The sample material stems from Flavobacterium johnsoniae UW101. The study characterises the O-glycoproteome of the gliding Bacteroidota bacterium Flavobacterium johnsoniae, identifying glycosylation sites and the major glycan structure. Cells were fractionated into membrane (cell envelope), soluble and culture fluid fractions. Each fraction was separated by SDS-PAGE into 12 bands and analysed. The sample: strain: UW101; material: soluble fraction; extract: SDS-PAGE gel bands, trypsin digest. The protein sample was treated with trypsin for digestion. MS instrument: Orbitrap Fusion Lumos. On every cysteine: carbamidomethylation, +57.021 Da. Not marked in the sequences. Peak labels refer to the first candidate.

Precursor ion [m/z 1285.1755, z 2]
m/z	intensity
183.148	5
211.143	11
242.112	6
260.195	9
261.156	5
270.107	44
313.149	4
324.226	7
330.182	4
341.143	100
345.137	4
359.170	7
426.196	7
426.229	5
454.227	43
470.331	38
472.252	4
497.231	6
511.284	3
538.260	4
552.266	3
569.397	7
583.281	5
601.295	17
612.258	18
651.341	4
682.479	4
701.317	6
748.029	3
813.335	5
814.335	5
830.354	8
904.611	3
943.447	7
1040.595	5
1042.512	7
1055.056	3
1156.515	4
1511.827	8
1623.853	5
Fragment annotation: y2+ at 260.195, y4+ at 470.331, y5+ at 569.397, y6+ at 682.479, y9+ at 1040.595, y13+ at 1511.827, b2+ at 270.107, b3+ at 341.143, b4+ at 454.227, b5+ at 601.295, b5-H2O+ at 583.281, a2+ at 242.112, a3+ at 313.149, a4+ at 426.229, PL-CO internal at 183.148, PL internal at 211.143, IF internal at 261.156, PLI internal at 324.226, SEQ internal at 345.137, PFN internal at 359.170, PFNL internal at 472.252, PFNLND internal at 701.317
Possible identities:
#1 [+26.0157]-NEAIFLSEQPFNLNDEIVPLIK 40%
#2 another sequence or form 60%
Measured neutral mass: 2568.336 Da